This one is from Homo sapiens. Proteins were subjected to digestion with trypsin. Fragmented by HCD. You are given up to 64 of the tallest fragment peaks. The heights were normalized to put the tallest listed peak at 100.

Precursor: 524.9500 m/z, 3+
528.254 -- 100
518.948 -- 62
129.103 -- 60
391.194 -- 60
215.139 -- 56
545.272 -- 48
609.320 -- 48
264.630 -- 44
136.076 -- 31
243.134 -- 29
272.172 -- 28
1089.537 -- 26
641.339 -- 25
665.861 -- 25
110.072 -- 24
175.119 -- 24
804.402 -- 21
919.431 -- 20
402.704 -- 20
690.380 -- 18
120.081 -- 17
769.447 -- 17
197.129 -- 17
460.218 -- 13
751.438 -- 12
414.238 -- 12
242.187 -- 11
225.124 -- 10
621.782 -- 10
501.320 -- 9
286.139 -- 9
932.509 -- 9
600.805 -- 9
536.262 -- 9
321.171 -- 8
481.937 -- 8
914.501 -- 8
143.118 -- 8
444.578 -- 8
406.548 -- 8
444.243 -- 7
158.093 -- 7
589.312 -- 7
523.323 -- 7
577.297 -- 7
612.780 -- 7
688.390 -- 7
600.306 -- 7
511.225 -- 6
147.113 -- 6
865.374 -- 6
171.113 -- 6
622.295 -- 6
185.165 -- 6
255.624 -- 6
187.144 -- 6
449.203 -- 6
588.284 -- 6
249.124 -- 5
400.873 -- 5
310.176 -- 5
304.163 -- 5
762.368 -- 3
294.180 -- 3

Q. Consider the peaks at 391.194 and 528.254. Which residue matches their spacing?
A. The spacing of 137.060 matches histidine (H), whose residue mass is 137.059.

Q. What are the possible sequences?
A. EILKGLDYLHSER, 99%

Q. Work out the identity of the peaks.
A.
- y1, 175.12
- y2, 304.16
- y3, 391.19
- y4, 528.25
- y4^2, 264.63
- y5, 641.34
- y5^2, 321.17
- y6, 804.40
- y6^2, 402.70
- y7, 919.43
- y7^2, 460.22
- y9, 1089.54
- y9^2, 545.27
- y10^2, 609.32
- y10^3, 406.55
- y11^2, 665.86
- y11^3, 444.24
- y12^3, 481.94
- b2, 243.13
- b7, 769.45
- b8, 932.51
- y1-NH3, 158.09
- y4-NH3, 511.23
- y4-H2O^2, 255.62
- y9-H2O^2, 536.26
- y10-NH3^2, 600.81
- b2-H2O, 225.12
- b5-H2O, 523.32
- b7-H2O, 751.44
- b8-H2O, 914.50
- a2, 215.14
- p-H2O^3, 518.95
- int. GL-CO, 143.12
- int. GL, 171.11
- int. LK, 242.19
- int. GLD, 286.14
- int. KGLD, 414.24
- int. GLDY, 449.20
- Imm-H, 110.07
- Imm-Y, 136.08
- y11^3+i, 444.58